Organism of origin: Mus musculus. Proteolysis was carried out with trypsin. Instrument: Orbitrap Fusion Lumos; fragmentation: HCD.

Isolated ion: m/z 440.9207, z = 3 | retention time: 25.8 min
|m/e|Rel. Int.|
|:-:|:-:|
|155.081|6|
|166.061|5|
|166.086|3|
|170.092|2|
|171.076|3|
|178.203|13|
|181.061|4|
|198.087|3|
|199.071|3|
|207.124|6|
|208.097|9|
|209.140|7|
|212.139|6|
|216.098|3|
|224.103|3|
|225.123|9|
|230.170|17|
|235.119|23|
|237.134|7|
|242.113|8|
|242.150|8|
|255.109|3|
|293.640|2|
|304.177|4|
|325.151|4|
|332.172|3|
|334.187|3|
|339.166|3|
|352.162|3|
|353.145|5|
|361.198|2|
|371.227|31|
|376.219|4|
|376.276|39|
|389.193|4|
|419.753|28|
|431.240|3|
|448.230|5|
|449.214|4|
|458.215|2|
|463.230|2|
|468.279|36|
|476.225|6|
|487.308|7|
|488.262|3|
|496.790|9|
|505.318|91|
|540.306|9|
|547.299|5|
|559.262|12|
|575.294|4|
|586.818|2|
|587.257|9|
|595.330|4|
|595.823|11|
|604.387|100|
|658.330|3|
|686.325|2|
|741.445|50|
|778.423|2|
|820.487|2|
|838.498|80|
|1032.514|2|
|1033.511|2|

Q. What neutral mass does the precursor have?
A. It comes to 1319.740 Da, via (m/z − 1.00728) × 3.

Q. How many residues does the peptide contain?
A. Residues: 10.

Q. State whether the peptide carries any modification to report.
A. Yes; a TMT 6/10/11-plex tag on K10.

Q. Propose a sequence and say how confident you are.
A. {"IQSGPPHVEK[TMT6plex]": "99%"}

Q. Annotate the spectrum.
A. 376.276 y(1), 505.318 y(2), 604.387 y(3), 741.445 y(4), 371.227 y(4) 2+, 838.498 y(5), 419.753 y(5) 2+, 468.279 y(6) 2+, 496.790 y(7) 2+, 540.306 y(8) 2+, 242.150 b(2), 487.308 y(2)-H2O, 820.487 y(5)-H2O, 595.330 y(9)-H2O 2+, 595.823 y(9)-NH3 2+, 225.123 b(2)-NH3, 155.081 internal-GP, 198.087 internal-QS-H2O, 207.124 internal-PH-CO, 209.140 internal-HV-CO, 216.098 internal-QS, 224.103 internal-SGP-H2O, 235.119 internal-PH, 237.134 internal-HV, 242.113 internal-SGP, 332.172 internal-PPH, 334.187 internal-PHV, 339.166 internal-SGPP, 389.193 internal-GPPH, 431.240 internal-PPHV, 463.230 internal-PHVE, 230.170 intact tag

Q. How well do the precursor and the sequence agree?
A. Since the calculated m/z is 440.9206, the error works out to +0.2 ppm.

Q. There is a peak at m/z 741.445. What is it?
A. The signal at m/z 741.445 is annotated y(4): the last 4 residues (HVEK), charge 1+.